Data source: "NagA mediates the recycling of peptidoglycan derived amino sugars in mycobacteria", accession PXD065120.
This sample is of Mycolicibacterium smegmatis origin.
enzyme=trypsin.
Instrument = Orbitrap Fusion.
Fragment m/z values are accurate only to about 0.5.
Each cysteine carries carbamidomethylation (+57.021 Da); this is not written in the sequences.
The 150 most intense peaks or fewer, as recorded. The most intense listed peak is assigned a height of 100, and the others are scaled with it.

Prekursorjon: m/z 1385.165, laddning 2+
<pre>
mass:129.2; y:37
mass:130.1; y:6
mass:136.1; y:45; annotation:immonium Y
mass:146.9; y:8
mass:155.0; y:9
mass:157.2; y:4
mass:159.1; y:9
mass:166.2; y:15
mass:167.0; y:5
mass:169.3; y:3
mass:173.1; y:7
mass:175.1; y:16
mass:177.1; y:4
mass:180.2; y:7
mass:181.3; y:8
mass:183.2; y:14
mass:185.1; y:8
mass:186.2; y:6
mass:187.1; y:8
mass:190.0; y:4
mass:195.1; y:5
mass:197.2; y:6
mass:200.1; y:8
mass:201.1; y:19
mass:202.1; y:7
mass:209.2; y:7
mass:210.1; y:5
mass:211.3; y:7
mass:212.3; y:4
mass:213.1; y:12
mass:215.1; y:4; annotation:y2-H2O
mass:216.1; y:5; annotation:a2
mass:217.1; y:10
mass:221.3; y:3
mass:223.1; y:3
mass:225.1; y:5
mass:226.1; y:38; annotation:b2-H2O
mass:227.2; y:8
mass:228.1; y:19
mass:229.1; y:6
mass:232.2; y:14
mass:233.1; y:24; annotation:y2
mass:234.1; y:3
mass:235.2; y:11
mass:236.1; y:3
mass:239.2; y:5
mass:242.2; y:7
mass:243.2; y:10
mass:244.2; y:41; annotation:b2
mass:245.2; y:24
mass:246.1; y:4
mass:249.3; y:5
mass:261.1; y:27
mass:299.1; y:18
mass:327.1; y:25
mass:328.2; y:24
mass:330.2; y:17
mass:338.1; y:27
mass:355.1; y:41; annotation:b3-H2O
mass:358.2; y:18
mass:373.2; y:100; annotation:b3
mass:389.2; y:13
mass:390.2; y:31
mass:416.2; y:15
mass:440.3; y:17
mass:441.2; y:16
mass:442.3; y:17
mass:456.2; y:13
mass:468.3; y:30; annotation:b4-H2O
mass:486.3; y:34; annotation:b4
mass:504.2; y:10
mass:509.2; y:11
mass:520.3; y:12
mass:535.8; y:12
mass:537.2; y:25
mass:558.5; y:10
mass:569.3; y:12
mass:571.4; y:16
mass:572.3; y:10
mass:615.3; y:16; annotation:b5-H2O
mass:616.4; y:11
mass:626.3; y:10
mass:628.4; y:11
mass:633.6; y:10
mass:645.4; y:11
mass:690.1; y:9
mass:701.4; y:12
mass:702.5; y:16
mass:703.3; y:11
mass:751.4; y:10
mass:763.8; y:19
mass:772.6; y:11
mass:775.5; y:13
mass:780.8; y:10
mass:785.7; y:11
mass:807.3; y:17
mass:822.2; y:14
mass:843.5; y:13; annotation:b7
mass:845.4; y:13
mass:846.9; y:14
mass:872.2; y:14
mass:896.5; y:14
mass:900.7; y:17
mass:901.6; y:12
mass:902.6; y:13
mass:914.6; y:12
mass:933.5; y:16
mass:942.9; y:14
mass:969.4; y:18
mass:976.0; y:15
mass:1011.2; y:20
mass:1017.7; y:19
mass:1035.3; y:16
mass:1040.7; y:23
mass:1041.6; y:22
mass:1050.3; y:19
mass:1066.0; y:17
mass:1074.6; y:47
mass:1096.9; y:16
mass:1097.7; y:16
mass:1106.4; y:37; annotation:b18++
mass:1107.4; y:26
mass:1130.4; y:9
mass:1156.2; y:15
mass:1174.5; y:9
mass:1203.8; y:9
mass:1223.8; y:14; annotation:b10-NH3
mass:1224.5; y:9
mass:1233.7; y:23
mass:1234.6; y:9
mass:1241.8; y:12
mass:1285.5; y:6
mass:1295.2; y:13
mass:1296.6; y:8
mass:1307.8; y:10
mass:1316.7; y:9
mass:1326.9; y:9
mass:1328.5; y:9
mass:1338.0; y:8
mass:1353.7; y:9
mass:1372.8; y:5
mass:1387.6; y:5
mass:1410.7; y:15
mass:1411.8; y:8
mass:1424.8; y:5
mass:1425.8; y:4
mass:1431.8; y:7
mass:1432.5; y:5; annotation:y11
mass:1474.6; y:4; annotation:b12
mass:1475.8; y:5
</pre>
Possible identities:
* ENEIM[Oxidation]PIQIRPHPYEFSLYYDV 90%
Modified residues: oxidation on M5 | Formula: C128H185N29O38S | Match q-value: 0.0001 | Protein's organism: Mycolicibacterium smegmatis | Neutral mass: 2768.315 Da | Order not shown by the fragments: E1-N2, M5-I7, Q8-P11, P13-L18, D21-V22